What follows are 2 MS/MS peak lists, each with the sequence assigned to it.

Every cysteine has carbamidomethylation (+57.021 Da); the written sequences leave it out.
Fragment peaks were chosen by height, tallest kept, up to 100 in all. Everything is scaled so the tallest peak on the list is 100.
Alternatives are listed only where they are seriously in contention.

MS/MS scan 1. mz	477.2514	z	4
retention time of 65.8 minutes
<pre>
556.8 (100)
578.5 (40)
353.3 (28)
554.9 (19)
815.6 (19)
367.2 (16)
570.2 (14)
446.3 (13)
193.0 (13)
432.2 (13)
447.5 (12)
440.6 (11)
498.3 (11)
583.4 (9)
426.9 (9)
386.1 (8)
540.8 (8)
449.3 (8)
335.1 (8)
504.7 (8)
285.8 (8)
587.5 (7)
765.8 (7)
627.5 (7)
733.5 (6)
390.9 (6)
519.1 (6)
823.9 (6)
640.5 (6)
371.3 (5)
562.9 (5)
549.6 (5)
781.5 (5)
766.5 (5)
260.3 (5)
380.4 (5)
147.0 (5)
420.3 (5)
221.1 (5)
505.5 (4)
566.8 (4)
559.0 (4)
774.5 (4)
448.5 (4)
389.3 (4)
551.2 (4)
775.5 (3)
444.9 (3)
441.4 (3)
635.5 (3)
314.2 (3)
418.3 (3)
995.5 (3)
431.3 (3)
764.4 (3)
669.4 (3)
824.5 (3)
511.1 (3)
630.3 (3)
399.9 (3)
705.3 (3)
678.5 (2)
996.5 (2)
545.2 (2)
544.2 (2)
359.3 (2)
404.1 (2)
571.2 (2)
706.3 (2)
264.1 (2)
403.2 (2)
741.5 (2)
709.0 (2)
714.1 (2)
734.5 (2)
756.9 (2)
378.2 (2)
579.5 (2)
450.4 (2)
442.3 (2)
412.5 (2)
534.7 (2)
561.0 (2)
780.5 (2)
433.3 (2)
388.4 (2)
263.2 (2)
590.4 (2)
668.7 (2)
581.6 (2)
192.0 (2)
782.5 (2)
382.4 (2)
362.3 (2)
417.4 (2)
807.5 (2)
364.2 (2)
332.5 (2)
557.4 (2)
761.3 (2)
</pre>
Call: GYIHYVFDLGNGPNVIK - confident, 99%
Modified residues: none
Theoretical neutral mass: 1904.9785 Da
Peak labels: {"147.0": "y1", "193.0": "a2", "221.1": "b2", "260.3": "y2", "359.3": "y3", "367.2": "b6(2+)", "399.9": "y8(2+)", "440.6": "b7(2+)", "498.3": "b8(2+)", "554.9": "b9(2+)", "556.8": "y15-H2O(3+)", "570.2": "y5", "571.2": "y5 M+1", "578.5": "y11-H2O(2+)", "583.4": "b10(2+)", "627.5": "y6", "733.5": "b6", "734.5": "b6 M+1", "741.5": "y7", "995.5": "b8", "996.5": "b8 M+1"}

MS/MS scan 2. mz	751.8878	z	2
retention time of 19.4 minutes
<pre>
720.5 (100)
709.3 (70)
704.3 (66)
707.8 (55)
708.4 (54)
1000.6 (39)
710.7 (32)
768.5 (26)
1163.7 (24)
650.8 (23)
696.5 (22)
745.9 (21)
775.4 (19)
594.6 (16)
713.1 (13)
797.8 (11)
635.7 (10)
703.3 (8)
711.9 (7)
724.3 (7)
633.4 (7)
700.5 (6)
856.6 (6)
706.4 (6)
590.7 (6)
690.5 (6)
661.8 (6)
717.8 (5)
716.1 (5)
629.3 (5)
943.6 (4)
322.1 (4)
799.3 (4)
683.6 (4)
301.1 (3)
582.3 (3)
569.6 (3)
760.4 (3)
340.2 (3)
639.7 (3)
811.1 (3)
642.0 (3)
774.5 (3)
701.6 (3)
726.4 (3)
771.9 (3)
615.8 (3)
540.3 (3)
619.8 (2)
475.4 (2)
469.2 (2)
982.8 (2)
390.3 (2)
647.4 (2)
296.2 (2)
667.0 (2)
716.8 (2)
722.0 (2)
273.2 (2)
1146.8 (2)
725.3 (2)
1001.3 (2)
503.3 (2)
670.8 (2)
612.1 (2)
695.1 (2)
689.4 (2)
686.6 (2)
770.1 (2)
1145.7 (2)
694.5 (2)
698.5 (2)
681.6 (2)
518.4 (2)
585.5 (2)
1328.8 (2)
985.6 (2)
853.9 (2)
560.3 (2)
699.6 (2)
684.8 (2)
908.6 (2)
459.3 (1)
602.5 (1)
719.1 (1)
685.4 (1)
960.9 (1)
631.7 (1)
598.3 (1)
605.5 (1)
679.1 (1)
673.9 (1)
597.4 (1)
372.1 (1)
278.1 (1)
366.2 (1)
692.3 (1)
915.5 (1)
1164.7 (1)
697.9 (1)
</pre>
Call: TTHYGSLPQKSQR - fairly confident, 90%
Modified residues: none
Theoretical neutral mass: 1501.7637 Da
Protein's organism: Rattus norvegicus
Peak labels: {"322.1": "b3-H2O", "340.2": "b3", "390.3": "y3", "647.4": "b6", "650.8": "y11(2+)", "726.4": "y6-NH3", "760.4": "b7", "856.6": "y7", "943.6": "y8", "1000.6": "y9", "1146.8": "y10-NH3", "1163.7": "y10", "1164.7": "y10 M+1"}

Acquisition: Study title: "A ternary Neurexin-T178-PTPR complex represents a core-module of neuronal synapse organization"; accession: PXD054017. Species in the dataset: Mus musculus and Rattus norvegicus. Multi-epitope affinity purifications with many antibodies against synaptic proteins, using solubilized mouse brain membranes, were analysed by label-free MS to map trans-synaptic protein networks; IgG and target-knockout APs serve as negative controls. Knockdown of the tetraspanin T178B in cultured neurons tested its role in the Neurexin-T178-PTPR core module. Enzyme used for proteolysis: trypsin. Fragmentation was carried out by CID. Low-resolution MS/MS; allow 0.5 m/z on fragment masses.